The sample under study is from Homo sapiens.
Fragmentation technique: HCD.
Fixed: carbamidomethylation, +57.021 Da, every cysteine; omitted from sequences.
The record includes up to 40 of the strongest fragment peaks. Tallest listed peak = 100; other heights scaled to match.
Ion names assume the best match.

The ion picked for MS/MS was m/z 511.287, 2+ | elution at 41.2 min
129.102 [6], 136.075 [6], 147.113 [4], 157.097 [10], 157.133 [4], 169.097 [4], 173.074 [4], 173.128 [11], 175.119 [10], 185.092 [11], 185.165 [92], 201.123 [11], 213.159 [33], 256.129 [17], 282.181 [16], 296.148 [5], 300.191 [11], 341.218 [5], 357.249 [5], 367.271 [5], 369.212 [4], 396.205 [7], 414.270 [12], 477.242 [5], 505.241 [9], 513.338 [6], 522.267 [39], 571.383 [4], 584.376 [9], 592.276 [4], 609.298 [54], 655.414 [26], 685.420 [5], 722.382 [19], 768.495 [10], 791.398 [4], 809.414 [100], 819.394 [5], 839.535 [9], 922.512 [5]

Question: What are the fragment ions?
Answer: y1+ +R 175.119; y4+ +PSY 522.267; y5+ +S 609.298; y6+ +L 722.382; y7+ +S 809.414; b2+ +VL 213.159; b3+ +S 300.191; y4-NH3+ 505.241; y5-NH3+ 592.276; y5-H2O++ 296.148; y7-H2O+ 791.398; y7-H2O++ 396.205; b3-H2O+ 282.181; a2+ 185.165; SP-CO internal 157.097; LS-CO internal 173.128; SP internal 185.092; LS internal 201.123; Imm-Y 136.075

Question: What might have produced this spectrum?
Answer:
  VLSLSPSYR (0.99)

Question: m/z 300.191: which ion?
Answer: m/z 300.191 is identified as b3+, representing the first 3 residues (VLS), charge 1+.

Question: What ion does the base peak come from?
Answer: The ion observed at m/z 809.414 is y7+. It represents the last 7 residues (SLSPSYR), charge 1+.

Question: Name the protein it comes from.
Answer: Cyclin-dependent kinase 5 activator 1 (CDK5R1, Q15078), residues 4 to 12.